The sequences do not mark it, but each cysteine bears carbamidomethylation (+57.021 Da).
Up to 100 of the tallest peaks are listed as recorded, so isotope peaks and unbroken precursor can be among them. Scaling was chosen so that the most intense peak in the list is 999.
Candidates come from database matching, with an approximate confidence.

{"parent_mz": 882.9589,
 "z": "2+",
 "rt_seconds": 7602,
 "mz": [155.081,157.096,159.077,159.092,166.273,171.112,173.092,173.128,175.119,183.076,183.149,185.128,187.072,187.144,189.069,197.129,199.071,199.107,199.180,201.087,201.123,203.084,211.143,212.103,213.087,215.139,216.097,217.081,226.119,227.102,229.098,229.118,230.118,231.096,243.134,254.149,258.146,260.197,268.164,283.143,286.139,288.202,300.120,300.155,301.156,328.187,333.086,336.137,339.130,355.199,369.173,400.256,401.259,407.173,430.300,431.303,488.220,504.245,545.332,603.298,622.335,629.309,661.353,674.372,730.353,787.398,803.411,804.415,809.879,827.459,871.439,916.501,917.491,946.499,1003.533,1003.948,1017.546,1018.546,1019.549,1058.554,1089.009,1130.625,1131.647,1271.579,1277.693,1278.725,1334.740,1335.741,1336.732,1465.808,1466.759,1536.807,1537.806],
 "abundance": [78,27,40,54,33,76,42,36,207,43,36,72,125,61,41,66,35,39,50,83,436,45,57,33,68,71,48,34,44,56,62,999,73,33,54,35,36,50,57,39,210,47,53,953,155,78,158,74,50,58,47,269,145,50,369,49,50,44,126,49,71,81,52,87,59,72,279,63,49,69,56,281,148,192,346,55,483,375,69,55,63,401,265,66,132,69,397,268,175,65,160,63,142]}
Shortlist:
  VEAMGFLTLEEDGLIK - 99%
Molecular formula: C79H129N17O26S; Precursor error: +1.0 ppm; Backbone bonds with an ion: 12 of 15; Protein: TRAP transporter, 4TM/12TM fusion protein (SPO2186, Q5LRE4); Position in protein: 786-801; Protein's organism: Ruegeria pomeroyi; Measured neutral mass: 1763.903 Da; Order taken from the database: V1-E2, G13-L14, I15-K16
Annotated peaks: 260.197 (y2) | 430.300 (y4) | 545.332 (y5) | 674.372 (y6) | 803.411 (y7) | 916.501 (y8) | 1017.546 (y9) | 1130.625 (y10) | 1277.693 (y11) | 1334.740 (y12) | 1536.807 (y14) | 229.118 (b2) | 300.155 (b3) | 488.220 (b5) | 730.353 (b7-H2O) | 201.123 (a2) | 171.112 (internal GL) | 173.092 (internal EA-CO) | 183.076 (internal EA-H2O) | 187.144 (internal LT-CO) | 189.069 (internal MG) | 197.129 (internal LT-H2O) | 201.087 (internal EA) | 203.084 (internal AM) | 215.139 (internal LT) | 243.134 (internal LE) | 286.139 (internal DGL) | 336.137 (internal MGF) | 407.173 (internal AMGF) | 301.156 (b3+i) | 431.303 (y4+i) | 804.415 (y7+i) | 1018.546 (y9+i) | 1019.549 (y9+2i) | 1335.741 (y12+i)

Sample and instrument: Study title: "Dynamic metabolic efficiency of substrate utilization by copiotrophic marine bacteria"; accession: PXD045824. Organisms in this study: Alteromonas macleodii and Ruegeria pomeroyi DSS-3. Sample details: strain: DSS-3; material: cells; medium: acetate. Digestion was done with trypsin. The experiment used Orbitrap Fusion as its mass spectrometer.